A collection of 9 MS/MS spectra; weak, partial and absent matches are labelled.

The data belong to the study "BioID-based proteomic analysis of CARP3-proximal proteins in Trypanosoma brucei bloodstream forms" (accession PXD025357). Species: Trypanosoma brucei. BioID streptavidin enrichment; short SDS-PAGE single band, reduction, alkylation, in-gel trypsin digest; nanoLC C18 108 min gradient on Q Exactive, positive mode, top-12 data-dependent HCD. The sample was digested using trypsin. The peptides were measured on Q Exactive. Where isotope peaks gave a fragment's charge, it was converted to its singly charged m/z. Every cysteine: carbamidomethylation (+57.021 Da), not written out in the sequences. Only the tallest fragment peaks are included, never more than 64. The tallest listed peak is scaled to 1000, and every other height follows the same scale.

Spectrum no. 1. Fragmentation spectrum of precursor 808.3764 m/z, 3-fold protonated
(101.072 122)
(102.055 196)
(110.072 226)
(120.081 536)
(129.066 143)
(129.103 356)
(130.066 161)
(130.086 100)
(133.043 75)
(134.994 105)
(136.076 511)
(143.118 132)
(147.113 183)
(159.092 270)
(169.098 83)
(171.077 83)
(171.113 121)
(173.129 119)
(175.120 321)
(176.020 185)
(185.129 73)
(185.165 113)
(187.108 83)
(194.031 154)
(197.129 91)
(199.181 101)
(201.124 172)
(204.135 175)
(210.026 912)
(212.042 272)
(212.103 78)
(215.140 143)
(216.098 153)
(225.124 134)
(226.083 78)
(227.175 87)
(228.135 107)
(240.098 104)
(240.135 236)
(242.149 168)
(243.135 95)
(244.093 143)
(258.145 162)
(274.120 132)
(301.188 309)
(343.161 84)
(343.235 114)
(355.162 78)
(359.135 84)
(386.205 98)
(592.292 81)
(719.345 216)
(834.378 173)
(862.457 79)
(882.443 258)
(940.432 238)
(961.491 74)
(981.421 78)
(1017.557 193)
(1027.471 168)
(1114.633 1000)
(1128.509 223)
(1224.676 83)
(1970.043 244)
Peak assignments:
- 175.120: y1 +R
- 719.345: y6
- 834.378: y7 +D
- 981.421: y8 +M(+15.99)
- 258.145: b3 +GTV
- 240.135: b3-H2O
- 101.072: immonium Q
- 120.081: immonium F
- 136.076: immonium Y
Proposed peptide: GTVFVSGGDGTVSYIM(+15.99)DQMDAVR at M+2 (confidence 0.60)

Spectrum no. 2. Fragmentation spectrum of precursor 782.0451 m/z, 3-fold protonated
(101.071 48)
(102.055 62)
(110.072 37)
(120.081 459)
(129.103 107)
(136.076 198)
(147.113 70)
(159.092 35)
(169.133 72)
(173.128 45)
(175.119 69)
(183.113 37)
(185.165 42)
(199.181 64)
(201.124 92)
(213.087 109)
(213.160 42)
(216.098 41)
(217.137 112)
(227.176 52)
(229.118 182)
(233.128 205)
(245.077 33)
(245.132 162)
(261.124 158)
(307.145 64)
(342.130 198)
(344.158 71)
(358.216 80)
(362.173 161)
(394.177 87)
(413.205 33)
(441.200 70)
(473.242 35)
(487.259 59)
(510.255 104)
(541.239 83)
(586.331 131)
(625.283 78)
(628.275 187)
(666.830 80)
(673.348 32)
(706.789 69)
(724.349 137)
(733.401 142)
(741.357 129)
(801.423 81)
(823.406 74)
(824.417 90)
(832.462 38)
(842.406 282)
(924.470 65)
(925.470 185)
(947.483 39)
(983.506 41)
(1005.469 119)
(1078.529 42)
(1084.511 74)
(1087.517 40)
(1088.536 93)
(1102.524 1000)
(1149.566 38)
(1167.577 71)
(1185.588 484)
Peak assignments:
- 147.113: y1 +K
- 307.145: y2 +C
- 394.177: y3 +S
- 541.239: y4 +F
- 628.275: y5 +S
- 741.357: y6 +L
- 842.406: y7 +T
- 1005.469: y8 +Y
- 1102.524: y9 +P
- 245.132: b2 +LM
- 358.216: b3 +L
- 586.331: b5 +VE
- 673.348: b6 +S
- 801.423: b7 +Q
- 129.103: y1-H2O
- 362.173: y6-H2O++
- 1084.511: y9-H2O
- 217.137: a2
- 173.128: int(LS-CO)
- 183.113: int(LS-H2O)
- 185.165: int(LV-CO)
- 201.124: int(LS)
- 213.087: int(PD)
- 213.160: int(LV)
- 216.098: int(SQ)
- 229.118: int(VE)
- 233.128: int(PY-CO)
- 245.077: int(DE)
- 261.124: int(PY)
- 342.130: int(PDE)
- 441.200: int(PDEV)
- 473.242: int(MLVE)
- 101.071: immonium Q
- 102.055: immonium E
- 120.081: immonium F
- 136.076: immonium Y
Proposed peptide: LMLVESQPDEVPYTLSFSCK at M+1 (confidence 0.98)

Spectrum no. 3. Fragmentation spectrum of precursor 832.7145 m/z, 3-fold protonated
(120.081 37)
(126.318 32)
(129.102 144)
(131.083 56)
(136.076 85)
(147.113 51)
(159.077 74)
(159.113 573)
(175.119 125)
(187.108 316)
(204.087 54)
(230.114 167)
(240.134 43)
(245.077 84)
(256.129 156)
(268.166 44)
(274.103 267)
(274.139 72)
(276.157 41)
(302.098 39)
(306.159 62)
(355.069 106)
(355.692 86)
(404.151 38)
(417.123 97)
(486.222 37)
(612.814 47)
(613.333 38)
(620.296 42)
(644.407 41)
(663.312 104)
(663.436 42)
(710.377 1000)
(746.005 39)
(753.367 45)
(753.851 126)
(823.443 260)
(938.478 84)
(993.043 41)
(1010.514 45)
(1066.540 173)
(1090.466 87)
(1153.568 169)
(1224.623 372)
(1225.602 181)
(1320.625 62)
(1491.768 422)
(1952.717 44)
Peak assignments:
- 175.119: y1 +R
- 306.159: y2 +M
- 613.333: y5 +AHV
- 710.377: y6 +P
- 355.692: y6++
- 938.478: y8 +DI
- 1066.540: y10 +GA
- 1153.568: y11 +S
- 1224.623: y12 +A
- 612.814: y12++
- 1491.768: y15 +PAV
- 187.108: b2 +SV
- 274.139: b3 +S
- 256.129: b3-H2O
- 159.113: a2
- 131.083: int(SA-CO)
- 159.077: int(SA)
- 245.077: int(DE)
- 268.166: int(PAV)
- 274.103: int(SAD)
- 302.098: int(EN(+0.98)G)
- 417.123: int(DEN(+0.98)G)
Proposed peptide: SVSADEN(+0.98)GEDPAVASGADIPAHVMR (confidence 0.90)

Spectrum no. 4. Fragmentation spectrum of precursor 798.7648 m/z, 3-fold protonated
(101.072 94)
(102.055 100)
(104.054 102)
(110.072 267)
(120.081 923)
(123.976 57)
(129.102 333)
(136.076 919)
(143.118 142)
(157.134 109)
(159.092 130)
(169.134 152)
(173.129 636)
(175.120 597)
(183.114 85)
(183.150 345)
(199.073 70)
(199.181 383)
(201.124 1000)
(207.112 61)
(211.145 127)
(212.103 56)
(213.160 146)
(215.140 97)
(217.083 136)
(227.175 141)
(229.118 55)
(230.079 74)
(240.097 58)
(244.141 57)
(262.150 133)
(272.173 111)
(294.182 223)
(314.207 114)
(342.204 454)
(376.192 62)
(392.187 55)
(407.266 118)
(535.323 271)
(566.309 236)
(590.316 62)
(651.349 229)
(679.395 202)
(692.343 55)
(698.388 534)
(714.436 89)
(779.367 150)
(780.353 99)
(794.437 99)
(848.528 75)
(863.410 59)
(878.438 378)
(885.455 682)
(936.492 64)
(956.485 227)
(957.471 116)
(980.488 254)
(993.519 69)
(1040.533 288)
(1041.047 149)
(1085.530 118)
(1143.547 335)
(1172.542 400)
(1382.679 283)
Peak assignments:
- 175.120: y1 +R
- 651.349: y5
- 885.455: y7 +SF
- 956.485: y8 +A
- 1085.530: y9 +E
- 1040.533: y18++
- 201.124: b2 +TV
- 314.207: b3 +I
- 848.528: b8
- 183.114: b2-H2O
- 173.129: a2
- 183.150: int(IP-CO)
- 199.073: int(SE-H2O)
- 211.145: int(IP)
- 213.160: int(VI)
- 217.083: int(SE)
- 229.118: int(VE)
- 294.182: int(PPV)
- 407.266: int(VIPP)
- 535.323: int(PPVLQ)
- 698.388: int(PPVLQY)
- 101.072: immonium Q
- 102.055: immonium E
- 120.081: immonium F
- 136.076: immonium Y
Proposed peptide: TVIPPVLQYPISEASFTFVER at M+1 (confidence 0.99)

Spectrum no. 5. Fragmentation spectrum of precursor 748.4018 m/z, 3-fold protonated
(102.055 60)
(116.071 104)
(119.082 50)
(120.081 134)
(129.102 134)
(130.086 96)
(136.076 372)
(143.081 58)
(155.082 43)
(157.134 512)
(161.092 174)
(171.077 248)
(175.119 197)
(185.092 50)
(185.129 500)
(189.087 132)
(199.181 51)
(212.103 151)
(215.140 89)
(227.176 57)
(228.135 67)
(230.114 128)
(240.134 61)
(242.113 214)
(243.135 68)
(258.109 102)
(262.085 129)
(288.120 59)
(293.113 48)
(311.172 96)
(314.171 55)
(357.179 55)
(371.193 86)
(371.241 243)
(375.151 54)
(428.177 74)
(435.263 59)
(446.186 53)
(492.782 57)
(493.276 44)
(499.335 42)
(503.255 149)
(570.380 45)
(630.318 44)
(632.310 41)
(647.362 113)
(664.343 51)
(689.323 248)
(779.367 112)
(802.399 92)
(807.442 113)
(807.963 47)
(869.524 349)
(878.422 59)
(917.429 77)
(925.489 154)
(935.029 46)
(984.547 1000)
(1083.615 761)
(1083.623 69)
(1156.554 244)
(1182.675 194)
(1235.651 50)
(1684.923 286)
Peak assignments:
- 175.119: y1 +R
- 371.241: y3 +PV
- 499.335: y4 +K
- 869.524: y8
- 435.263: y8++
- 984.547: y9 +N(+0.98)
- 492.782: y9++
- 1083.615: y10 +V
- 1182.675: y11 +V
- 807.442: y15++
- 1684.923: y16 +A
- 935.029: y18++ +AL
- 189.087: b2 +ST
- 375.151: b4 +AD
- 446.186: b5 +A
- 647.362: y12-NH3++
- 171.077: b2-H2O
- 242.113: b3-H2O
- 428.177: b5-H2O
- 161.092: a2
- 157.134: int(AL-CO)
- 185.129: int(AL)
- 212.103: int(TQ-H2O)
- 215.140: int(EL-CO)
- 228.135: int(QV)
- 230.114: int(TQ)
- 243.135: int(EL)
- 258.109: int(ADA)
- 288.120: int(TAD)
- 314.171: int(VVN(+0.98))
- 371.193: int(ADAL)
- 102.055: immonium E
Proposed peptide: STADALATTTQVVN(+0.98)GELAKPVR (confidence 0.99)

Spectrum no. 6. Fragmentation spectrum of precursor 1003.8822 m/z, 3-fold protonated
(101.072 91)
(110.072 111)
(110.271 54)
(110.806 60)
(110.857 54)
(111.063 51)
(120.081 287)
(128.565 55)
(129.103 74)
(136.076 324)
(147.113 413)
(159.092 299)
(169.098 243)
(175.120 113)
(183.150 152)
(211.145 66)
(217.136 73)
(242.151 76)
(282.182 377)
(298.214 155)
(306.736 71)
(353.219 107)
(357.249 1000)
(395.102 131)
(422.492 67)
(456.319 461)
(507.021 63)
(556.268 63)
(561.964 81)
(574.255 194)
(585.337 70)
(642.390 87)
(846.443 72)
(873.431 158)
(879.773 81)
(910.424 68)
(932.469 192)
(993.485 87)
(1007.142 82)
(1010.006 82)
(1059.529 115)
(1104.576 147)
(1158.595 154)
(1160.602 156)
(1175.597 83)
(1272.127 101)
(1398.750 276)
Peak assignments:
- 147.113: y1 +K
- 357.249: y3 +PL
- 456.319: y4 +V
- 642.390: y5 +W
- 1398.750: y13
- 574.255: b5
- 1059.529: b9
- 1158.595: b10 +V
- 129.103: y1-H2O
- 169.098: int(PA)
- 183.150: int(PL-CO)
- 211.145: int(PL)
- 242.151: int(LQ)
- 282.182: int(PAL)
- 353.219: int(PALA)
- 585.337: int(PFLQV)
- 101.072: immonium Q
- 120.081: immonium F
- 159.092: immonium W
Proposed peptide: LTACQPFLQVPALAVGTDAGEILWVPLK at M+2 (confidence 0.90)

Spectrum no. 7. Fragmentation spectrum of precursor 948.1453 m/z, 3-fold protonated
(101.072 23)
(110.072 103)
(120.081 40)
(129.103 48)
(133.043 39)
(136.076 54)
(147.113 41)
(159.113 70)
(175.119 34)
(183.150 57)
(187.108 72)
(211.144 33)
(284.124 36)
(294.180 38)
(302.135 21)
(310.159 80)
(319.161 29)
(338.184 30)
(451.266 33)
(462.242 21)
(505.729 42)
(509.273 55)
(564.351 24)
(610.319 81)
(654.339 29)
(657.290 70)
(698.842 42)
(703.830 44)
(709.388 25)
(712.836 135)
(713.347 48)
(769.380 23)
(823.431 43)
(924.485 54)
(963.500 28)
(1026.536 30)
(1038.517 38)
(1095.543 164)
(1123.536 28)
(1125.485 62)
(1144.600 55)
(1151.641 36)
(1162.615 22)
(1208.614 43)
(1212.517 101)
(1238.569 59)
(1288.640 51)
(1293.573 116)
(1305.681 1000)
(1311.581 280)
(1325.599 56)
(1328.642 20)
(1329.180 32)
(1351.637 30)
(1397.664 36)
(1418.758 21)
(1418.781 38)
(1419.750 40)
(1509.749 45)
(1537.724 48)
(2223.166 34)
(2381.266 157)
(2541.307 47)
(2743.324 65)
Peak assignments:
- 147.113: y1 +K
- 294.180: y2 +F
- 509.273: y4 +SQ
- 610.319: y5 +T
- 709.388: y6 +V
- 823.431: y7 +N
- 924.485: y8 +T
- 1038.517: y9 +N
- 1095.543: y10 +G
- 1208.614: y11 +L
- 1305.681: y12 +P
- 1418.758: y13 +I
- 2223.166: y18
- 1162.615: y19++ +T
- 2381.266: y20 +G
- 2541.307: y21 +C
- 2743.324: y23 +SD
- 187.108: b2 +VS
- 302.135: b3 +D
- 1311.581: b10
- 712.836: b11++ +I
- 769.380: b12++ +I
- 129.103: y1-H2O
- 1288.640: y12-NH3
- 284.124: b3-H2O
- 1293.573: b10-H2O
- 703.830: b11-H2O++
- 159.113: a2
- 183.150: int(IP-CO)
- 211.144: int(IP)
- 338.184: int(TVH)
- 451.266: int(TVHI)
- 101.072: immonium Q
- 110.072: immonium H
- 120.081: immonium F
- 133.043: immonium C(cam)
Proposed peptide: VSDCGTK(+226.08)TVHIIPLGNTNVTSQFK (confidence 0.85)

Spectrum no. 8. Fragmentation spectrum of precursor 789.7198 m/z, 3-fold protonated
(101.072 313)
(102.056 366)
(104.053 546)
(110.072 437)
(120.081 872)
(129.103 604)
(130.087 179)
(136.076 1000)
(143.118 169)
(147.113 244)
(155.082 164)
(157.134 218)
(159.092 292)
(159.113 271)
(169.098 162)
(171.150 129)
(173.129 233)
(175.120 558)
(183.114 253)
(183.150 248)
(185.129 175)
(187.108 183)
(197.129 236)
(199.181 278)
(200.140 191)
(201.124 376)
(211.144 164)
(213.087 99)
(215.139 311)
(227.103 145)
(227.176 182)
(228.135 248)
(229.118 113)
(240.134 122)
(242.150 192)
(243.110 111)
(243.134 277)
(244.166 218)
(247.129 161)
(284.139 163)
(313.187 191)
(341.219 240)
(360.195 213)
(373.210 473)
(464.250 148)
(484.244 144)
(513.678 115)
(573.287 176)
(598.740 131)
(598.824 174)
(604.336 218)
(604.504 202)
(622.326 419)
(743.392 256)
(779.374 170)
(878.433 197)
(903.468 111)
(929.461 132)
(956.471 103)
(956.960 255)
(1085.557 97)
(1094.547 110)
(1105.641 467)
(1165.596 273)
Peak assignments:
- 147.113: y1 +K
- 373.210: y3 +PE
- 187.108: y3++
- 573.287: y5 +AE
- 743.392: y7 +GI
- 929.461: y9 +DA
- 360.195: b3 +YPV
- 622.326: b5 +YV
- 903.468: b8 +PPS
- 129.103: y1-H2O
- 130.087: y1-NH3
- 484.244: y4-H2O
- 243.110: b2-H2O
- 1085.557: b10-H2O
- 242.150: int(AGI)
- 313.187: int(AGIA)
- 102.056: immonium E
- 104.053: immonium M
- 136.076: immonium Y
Proposed peptide: YPVYVPPSLSMMADAGIAEPEK at M+2 (confidence 0.90)

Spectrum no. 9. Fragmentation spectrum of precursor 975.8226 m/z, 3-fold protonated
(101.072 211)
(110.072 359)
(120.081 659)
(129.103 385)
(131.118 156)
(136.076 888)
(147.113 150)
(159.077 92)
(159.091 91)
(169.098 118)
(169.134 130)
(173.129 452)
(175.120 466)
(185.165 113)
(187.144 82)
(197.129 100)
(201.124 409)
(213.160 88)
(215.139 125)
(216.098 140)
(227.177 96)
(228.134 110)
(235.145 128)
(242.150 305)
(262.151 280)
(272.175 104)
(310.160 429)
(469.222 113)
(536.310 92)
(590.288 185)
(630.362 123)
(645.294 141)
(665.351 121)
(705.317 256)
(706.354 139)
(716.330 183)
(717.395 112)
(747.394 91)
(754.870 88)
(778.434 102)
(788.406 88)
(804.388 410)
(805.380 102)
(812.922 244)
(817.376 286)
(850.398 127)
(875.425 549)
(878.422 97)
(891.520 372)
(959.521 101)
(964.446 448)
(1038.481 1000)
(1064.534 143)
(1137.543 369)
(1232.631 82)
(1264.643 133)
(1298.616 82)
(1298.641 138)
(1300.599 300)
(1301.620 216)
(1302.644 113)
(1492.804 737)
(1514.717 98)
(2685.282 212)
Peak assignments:
- 175.120: y1 +R
- 262.151: y2 +S
- 590.288: y5 +QAE
- 705.317: y6 +D
- 804.388: y7 +V
- 875.425: y8 +A
- 1038.481: y9 +Y
- 1137.543: y10 +V
- 1300.599: y11 +Y
- 215.139: b2 +LT
- 1298.641: b12
- 706.354: b13++ +L
- 812.922: b15++ +NV
- 197.129: b2-H2O
- 754.870: b14-NH3++
- 187.144: a2
- 173.129: int(SL-CO)
- 201.124: int(SL)
- 216.098: int(TN)
- 227.177: int(LL)
- 228.134: int(LN)
- 101.072: immonium Q
- 110.072: immonium H
- 120.081: immonium F
- 136.076: immonium Y
Proposed peptide: LTNATFHSEPSLLNVYVYAVDQAESR at M+1 (confidence 0.90)